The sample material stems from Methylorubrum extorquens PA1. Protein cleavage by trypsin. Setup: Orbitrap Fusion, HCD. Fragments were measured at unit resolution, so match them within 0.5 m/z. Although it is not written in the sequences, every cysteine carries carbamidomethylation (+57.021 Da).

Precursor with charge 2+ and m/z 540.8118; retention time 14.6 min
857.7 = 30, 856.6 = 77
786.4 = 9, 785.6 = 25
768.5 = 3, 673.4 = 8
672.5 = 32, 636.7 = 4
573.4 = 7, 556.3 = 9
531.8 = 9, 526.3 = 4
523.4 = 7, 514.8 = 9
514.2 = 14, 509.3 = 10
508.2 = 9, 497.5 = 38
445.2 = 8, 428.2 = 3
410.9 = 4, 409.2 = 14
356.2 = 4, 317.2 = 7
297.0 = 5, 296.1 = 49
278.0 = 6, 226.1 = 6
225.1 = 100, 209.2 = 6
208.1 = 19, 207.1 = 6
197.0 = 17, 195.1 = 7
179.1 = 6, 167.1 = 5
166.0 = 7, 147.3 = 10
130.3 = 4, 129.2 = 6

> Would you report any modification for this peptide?
No modification to report.

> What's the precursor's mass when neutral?
1079.609 Da, which is the difference m/z − 1.00728 multiplied by 2.

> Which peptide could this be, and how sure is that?
SHAIVQQGLK
Confidence: 0.99
Also possible: none close

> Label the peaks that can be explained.
225.1 b2, 856.6 y8, 296.1 b3, 497.5 y9(2+), 672.5 y6, 857.7 y8 iso1, 785.6 y7, 208.1 b2-NH3, 197.0 a2, 409.2 b4, 147.3 y1, 786.4 y7 iso1, 508.2 b5, 556.3 y5-NH3, 531.8 parent-H2O(2+), 673.4 y6 iso1, 445.2 y4, 573.4 y5, 317.2 y3, 129.2 y1-H2O, 207.1 b2-H2O, 768.5 y7-NH3, 428.2 y4-NH3

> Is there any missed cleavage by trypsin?
None were missed.